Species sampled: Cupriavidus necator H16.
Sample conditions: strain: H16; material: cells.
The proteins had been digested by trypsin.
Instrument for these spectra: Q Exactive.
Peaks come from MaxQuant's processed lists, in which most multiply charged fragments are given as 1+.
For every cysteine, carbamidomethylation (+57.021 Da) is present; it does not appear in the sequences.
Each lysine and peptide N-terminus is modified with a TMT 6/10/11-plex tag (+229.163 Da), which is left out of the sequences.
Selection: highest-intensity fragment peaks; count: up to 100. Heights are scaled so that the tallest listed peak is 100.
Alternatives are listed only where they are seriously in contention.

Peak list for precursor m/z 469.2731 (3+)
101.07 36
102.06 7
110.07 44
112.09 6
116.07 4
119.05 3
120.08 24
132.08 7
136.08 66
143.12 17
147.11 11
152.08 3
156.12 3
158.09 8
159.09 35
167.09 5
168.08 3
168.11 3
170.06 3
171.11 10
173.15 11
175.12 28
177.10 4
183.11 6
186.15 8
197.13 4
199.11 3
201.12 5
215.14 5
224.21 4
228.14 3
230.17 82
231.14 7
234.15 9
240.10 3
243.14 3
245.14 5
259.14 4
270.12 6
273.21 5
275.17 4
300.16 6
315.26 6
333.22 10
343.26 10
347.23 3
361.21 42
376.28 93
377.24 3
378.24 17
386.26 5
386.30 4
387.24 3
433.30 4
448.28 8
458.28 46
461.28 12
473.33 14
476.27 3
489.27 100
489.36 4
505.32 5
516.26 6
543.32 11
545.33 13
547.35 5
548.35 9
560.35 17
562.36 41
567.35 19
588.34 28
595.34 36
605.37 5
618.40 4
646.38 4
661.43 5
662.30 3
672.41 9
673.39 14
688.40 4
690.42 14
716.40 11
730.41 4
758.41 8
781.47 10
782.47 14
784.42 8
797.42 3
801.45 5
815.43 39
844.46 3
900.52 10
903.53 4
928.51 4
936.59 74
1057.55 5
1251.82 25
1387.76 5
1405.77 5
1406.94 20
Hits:
* MQVQQWK - 99%
Chemical formula: C58[13C]8H106N14[15N]2O15S | Precursor error: +1.5 ppm | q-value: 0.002 | Source protein: Hypothetical membrane associated protein (H16_A0407, Q0KEL4) | Position in protein: 50-56 | Protein's organism: Cupriavidus necator | Precursor neutral mass: 1404.797 Da | Stretches of unproven order: none
Fragment ions:
| m/z | ion |
|---|---|
| 101.07 | immonium Q |
| 159.09 | immonium W |
| 230.17 | whole tag |
| 333.22 | a1 |
| 361.21 | b1 |
| 376.28 | y1 |
| 461.28 | a2 |
| 489.27 | b2 |
| 545.33 | y2-17 |
| 560.35 | a3 |
| 562.36 | y2 |
| 588.34 | b3 |
| 672.41 | y3-18 |
| 673.39 | y3-17 |
| 688.40 | a4 |
| 690.42 | y3 |
| 716.40 | b4 |
| 801.45 | y4-17 |
| 844.46 | b5 |
| 900.52 | y5-17 |